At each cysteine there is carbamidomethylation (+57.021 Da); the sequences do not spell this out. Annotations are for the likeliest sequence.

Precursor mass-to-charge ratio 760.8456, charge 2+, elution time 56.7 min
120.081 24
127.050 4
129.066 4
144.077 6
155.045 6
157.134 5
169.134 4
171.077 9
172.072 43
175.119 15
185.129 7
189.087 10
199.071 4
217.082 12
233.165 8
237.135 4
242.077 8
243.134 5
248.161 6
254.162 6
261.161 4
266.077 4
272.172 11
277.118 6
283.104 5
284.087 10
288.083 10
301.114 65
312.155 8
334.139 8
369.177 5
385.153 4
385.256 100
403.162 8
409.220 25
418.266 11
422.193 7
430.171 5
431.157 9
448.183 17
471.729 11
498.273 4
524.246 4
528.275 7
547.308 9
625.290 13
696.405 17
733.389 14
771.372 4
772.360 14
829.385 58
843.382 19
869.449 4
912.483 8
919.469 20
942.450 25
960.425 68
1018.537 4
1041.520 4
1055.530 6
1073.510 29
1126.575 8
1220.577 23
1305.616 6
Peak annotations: imm F 120.081 | a_2 144.077 | b_2-NH3 155.045 | b_2 172.072 | y_1 175.119 | int(FI-CO) 233.165 | int(FI) 261.161 | int(EF) 277.118 | b_3-H2O 283.104 | b_3-NH3 284.087 | b_3 301.114 | int(GEF) 334.139 | y_3 409.220 | b_4-H2O 430.171 | b_4-NH3 431.157 | b_4 448.183 | y_4 524.246 | y_5 625.290 | y_6 772.360 | y_7 829.385 | y_8 960.425 | y_9 1073.510 | y_10 1220.577
ID: NGEFIMGFTDSFR
Estimated probability: 99%
Other candidates: none in contention
Modifications: none | Formula: C68H97N17O21S | Calculated monoisotopic mass: 1519.6766 Da | Share of listed intensity explained: 52% | Cleavages seen: 10 of 12 | Protein: ATP-dependent protease HslVU (ClpYQ), peptidase subunit (FRAAL4482, Q0RHA7) | Taxon: Frankia alni | Observed mass: 1519.677 Da
Likely co-fragmented peptide: TDDGDVWWEGLTK [z=2] - b_2 217.082 | y_2 248.161 | y_4 418.266 | y_5 547.308 | y_6 733.389 | y_7 919.469 | y_8 1018.537 | y_11 1305.616

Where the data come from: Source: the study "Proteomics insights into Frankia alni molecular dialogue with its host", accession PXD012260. Sample source (organism): Frankia alni ACN14a. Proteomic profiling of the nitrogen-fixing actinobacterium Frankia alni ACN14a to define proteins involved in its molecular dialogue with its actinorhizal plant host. Proteins briefly run into SDS-PAGE, excised as a single band, trypsin-digested; peptides analysed by nanoLC-MS/MS on a Q Exactive HF. Experimental condition: strain: ACN14a. Proteolytic enzyme: trypsin.